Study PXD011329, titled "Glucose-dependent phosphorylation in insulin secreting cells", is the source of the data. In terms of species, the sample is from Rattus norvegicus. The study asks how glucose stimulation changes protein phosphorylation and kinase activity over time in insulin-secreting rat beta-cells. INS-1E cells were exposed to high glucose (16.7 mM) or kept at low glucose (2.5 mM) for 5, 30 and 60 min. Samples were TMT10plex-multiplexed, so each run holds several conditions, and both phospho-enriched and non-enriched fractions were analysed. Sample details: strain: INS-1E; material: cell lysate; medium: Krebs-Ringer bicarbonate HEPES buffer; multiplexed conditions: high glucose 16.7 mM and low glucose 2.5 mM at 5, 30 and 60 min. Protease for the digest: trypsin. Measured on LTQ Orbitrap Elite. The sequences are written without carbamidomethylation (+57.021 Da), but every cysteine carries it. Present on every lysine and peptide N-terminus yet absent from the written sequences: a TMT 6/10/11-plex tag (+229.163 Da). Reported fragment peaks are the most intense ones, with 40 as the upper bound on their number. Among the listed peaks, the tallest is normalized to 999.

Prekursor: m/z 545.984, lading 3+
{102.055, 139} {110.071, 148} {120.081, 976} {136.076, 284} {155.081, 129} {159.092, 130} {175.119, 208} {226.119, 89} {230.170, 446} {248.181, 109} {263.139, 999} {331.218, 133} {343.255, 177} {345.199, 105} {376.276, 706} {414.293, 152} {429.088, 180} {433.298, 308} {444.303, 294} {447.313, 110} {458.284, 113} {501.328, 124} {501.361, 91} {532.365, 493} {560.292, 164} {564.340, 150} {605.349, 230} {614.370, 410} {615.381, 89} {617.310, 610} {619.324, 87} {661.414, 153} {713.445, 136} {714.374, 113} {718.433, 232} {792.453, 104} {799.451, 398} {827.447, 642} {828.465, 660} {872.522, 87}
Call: LVGDVDFEGVK (confidence 0.99)
Mods: only the fixed ones | Formula: C69[13C]8H124N14[15N]2O22 | Share of listed intensity explained: 41% | Order taken from the database: V2-D4, G9-V10
Assigned peaks:
120.081 → immonium F
376.276 → y1
828.465 → b6
532.365 → y3
230.170 → tag ion
614.370 → b4
343.255 → b1
560.292 → y8-H2O(2+)
661.414 → y4
102.055 → immonium E
713.445 → b5